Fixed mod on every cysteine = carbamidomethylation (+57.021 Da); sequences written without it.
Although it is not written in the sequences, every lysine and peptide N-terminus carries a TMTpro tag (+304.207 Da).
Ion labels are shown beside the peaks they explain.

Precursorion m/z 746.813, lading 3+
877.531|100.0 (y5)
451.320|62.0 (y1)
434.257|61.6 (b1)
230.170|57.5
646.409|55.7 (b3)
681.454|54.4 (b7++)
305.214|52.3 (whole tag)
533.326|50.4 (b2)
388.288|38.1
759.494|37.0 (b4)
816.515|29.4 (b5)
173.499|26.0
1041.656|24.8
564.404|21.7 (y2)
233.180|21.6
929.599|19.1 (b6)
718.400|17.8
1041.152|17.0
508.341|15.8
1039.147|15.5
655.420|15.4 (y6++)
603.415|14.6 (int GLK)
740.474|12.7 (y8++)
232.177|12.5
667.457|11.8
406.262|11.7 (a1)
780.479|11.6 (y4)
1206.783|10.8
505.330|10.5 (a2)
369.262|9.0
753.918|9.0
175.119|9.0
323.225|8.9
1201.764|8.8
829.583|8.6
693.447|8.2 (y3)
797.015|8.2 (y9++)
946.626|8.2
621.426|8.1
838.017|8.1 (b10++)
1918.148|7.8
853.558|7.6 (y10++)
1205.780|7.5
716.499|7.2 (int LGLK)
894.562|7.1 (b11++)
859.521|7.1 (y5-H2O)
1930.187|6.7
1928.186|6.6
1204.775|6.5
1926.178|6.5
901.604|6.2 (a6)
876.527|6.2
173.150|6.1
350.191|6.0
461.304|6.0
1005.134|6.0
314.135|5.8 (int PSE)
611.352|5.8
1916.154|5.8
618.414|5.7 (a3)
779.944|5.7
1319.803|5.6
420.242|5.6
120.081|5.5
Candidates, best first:
1) EVLLGLKPSEIK (firm)
Modifications: only the fixed ones
Chemical formula: C85[13C]21H183N17[15N]6O27
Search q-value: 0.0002
Species: Rattus norvegicus
Measured neutral mass: 2237.417 Da

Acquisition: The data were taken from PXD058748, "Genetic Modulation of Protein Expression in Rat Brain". Sample source (organism): Rattus norvegicus. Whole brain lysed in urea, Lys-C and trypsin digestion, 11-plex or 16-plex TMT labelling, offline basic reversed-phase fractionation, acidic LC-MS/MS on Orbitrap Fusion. The sample: material: whole brain. Enzymatic digestion was performed using trypsin. Fragmentation was carried out by HCD, with Orbitrap Fusion as the instrument.